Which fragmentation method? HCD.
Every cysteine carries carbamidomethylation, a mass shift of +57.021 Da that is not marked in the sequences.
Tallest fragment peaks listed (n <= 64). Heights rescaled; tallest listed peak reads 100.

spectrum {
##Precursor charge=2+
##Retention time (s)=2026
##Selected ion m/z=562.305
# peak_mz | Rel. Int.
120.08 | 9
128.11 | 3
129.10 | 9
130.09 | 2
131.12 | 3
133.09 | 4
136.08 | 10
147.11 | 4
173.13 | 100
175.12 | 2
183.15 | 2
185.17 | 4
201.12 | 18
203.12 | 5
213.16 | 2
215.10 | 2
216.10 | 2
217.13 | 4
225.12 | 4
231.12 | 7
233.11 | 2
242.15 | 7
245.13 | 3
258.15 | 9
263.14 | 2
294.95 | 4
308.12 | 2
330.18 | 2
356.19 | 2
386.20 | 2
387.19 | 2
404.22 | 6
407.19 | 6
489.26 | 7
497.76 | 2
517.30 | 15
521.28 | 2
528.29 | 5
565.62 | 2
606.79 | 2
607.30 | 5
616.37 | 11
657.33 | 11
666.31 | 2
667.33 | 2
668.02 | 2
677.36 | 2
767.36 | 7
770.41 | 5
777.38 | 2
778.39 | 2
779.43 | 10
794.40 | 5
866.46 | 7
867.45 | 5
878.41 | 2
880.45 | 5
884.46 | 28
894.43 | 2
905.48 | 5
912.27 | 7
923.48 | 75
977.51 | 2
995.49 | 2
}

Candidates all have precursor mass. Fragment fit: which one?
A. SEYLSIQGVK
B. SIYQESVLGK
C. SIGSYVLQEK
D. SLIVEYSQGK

Option C, SIGSYVLQEK. Matched fragment ions of the b and y series: 3 for A, 4 for B, 10 for C and 4 for D.

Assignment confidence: 99%
Fragment assignments: a2 (173.13) | y8 (923.48) | b2 (201.12) | y4 (517.30) | y5 (616.37) | y6 (779.43) | immonium Y (136.08) | y1-H2O (129.10) | b3 (258.15) | internal LQ (242.15) | y7 (866.46) | y3 (404.22) | internal GSYV (407.19) | y8-H2O (905.48) | b6 (607.30) | y1 (147.11) | internal VL-CO (185.17) | y3-NH3 (387.19) | y3-H2O (386.20) | y1-NH3 (130.09) | internal GSY (308.12) | internal VL (213.16) | internal YV (263.14)